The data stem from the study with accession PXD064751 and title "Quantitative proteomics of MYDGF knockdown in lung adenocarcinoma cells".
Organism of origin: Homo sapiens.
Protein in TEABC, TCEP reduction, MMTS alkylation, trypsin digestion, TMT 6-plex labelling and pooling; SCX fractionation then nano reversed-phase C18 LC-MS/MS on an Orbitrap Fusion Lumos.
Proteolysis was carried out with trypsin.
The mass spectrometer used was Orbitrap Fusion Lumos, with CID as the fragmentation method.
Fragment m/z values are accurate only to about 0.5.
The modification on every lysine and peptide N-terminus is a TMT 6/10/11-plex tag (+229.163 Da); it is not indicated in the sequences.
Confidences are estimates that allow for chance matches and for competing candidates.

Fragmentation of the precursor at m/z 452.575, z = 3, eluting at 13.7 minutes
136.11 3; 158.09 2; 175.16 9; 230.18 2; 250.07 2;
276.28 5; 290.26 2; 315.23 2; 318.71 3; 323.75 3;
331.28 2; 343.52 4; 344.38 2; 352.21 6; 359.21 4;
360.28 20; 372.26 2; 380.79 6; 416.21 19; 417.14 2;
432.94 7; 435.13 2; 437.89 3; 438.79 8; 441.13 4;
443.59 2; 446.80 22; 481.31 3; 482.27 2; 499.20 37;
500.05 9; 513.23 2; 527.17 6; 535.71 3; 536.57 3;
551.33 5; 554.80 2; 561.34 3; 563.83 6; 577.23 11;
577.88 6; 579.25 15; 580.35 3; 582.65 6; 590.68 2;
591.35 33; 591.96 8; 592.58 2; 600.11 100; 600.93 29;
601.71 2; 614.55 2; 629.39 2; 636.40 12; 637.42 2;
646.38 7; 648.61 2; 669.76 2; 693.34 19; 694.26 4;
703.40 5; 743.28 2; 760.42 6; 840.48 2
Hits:
1. EGYGGFRGQR [confident, 99%]
Monoisotopic mass: 1354.6945 Da
Bonds covered: 8 of 9
Source protein: Nucleolar RNA helicase 2 (DDX21, Q9NR30)
Location: 719-728
Organism: Homo sapiens
Residues the ladder does not order: G8-Q9
Marked peaks: 499.20: y9²⁺ or b7²⁺; 591.35: b9²⁺; 446.80: prec-H2O³⁺; 360.28: y3; 693.34: b5; 416.21: b2; 579.25: b3; 636.40: b4; 175.16: y1; 646.38: y5-NH3; 760.42: y7-NH3; 551.33: a3; 703.40: y6-NH3; 359.21: b1; 694.26: b5 M+1; 136.11: Y immonium; 561.34: b3-H2O; 580.35: b3 M+1; 637.42: b4 M+1; 840.48: b6; 331.28: a1; 417.14: b2 M+1